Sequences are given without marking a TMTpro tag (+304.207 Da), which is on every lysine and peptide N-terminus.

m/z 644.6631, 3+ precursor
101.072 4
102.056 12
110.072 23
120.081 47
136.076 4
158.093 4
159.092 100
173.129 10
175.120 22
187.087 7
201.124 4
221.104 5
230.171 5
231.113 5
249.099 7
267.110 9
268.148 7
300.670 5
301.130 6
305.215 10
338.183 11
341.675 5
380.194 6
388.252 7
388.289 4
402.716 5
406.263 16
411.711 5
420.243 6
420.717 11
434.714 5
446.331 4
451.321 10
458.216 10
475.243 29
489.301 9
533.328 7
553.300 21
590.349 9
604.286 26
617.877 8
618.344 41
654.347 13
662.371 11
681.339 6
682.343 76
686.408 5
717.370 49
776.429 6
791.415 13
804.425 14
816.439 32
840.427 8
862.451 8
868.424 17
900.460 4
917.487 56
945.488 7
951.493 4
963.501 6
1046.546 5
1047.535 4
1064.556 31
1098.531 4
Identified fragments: 102.056 (E immonium), 110.072 (H immonium), 120.081 (F immonium), 136.076 (Y immonium), 158.093 (y1-NH3), 159.092 (W immonium), 173.129 (int. TV-CO), 175.120 (y1), 201.124 (int. TV), 249.099 (int. EH-H2O), 267.110 (int. EH), 301.130 (int. HY), 305.215 (tag ion), 338.183 (y2), 380.194 (int. LEH), 406.263 (b1), 458.216 (y3-NH3), 475.243 (y3), 489.301 (b2-CH4SO), 553.300 (b2), 604.286 (y4), 618.344 (b3-CH4SO), 654.347 (a3), 681.339 (y10-H2O^2), 682.343 (b3), 717.370 (y5), 804.425 (b4-CH4SO), 816.439 (y6), 840.427 (a4), 868.424 (b4), 900.460 (y7-NH3), 917.487 (y7), 951.493 (b5-CH4SO), 1046.546 (y8-H2O), 1047.535 (y8-NH3), 1064.556 (y8), 1098.531 (b6-H2O)
Sequences that fit:
  TM[Oxidation]EWFTVLEHYR 99%
Modifications: oxidation on M2; Monoisotopic mass: 1930.9572 Da; Error: +5.3 ppm; Intensity explained: 81%; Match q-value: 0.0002; From protein: Myosin-binding protein C, cardiac-type (Mybpc3, O70468)

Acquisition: Sample organism: Mus musculus. The sample: material: heart tissue; fraction: 31. The peptides come from proteins digested with trypsin. Acquired on Q Exactive HF with HCD.